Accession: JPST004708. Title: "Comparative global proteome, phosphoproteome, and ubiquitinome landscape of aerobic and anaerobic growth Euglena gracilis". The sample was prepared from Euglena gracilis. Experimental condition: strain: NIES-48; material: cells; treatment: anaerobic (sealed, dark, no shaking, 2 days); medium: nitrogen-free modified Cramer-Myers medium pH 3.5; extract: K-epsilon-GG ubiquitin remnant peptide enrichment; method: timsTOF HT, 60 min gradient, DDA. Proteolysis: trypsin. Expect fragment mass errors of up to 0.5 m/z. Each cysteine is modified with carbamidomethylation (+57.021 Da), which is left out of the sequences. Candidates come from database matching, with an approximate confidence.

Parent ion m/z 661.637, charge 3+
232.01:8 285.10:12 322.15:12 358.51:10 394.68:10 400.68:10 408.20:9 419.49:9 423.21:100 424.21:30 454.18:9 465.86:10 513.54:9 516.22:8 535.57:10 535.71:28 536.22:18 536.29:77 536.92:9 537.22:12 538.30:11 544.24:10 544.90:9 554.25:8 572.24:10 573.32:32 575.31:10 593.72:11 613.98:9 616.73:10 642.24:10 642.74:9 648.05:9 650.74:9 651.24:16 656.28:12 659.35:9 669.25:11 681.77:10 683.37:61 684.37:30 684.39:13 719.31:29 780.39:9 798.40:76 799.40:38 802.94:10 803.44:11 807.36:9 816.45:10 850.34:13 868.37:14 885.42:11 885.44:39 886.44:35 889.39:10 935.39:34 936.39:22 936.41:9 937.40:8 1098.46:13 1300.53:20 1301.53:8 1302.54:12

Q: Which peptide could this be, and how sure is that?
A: FTFHWSEYSDFLTFR (prob. 99%)

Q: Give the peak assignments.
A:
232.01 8 unassigned
285.10 12 unassigned
322.15 12 y2
358.51 10 unassigned
394.68 10 unassigned
400.68 10 unassigned
408.20 9 unassigned
419.49 9 unassigned
423.21 100 y3
424.21 30 y3 isotope
454.18 9 unassigned
465.86 10 unassigned
513.54 9 unassigned
516.22 8 unassigned
535.57 10 unassigned
535.71 28 unassigned
536.22 18 unassigned
536.29 77 y4
536.92 9 unassigned
537.22 12 unassigned
538.30 11 unassigned
544.24 10 unassigned
544.90 9 unassigned
554.25 8 unassigned
572.24 10 unassigned
573.32 32 unassigned
575.31 10 unassigned
593.72 11 b9^2+
613.98 9 unassigned
616.73 10 unassigned
642.24 10 unassigned
642.74 9 unassigned
648.05 9 unassigned
650.74 9 unassigned
651.24 16 b10^2+
656.28 12 unassigned
659.35 9 unassigned
669.25 11 unassigned
681.77 10 unassigned
683.37 61 y5
684.37 30 y5 isotope
684.39 13 unassigned
719.31 29 b5
780.39 9 y6-H2O
798.40 76 y6
799.40 38 y6 isotope
802.94 10 unassigned
803.44 11 unassigned
807.36 9 unassigned
816.45 10 unassigned
850.34 13 unassigned
868.37 14 y13^2+ or y7-NH3
885.42 11 unassigned
885.44 39 y7
886.44 35 unassigned
889.39 10 unassigned
935.39 34 b7
936.39 22 b7 isotope
936.41 9 unassigned
937.40 8 unassigned
1098.46 13 b8
1300.53 20 b10
1301.53 8 b10 isotope
1302.54 12 unassigned

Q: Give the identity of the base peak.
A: The signal at m/z 423.21 is annotated y3: the last 3 residues (TFR), charge 1+.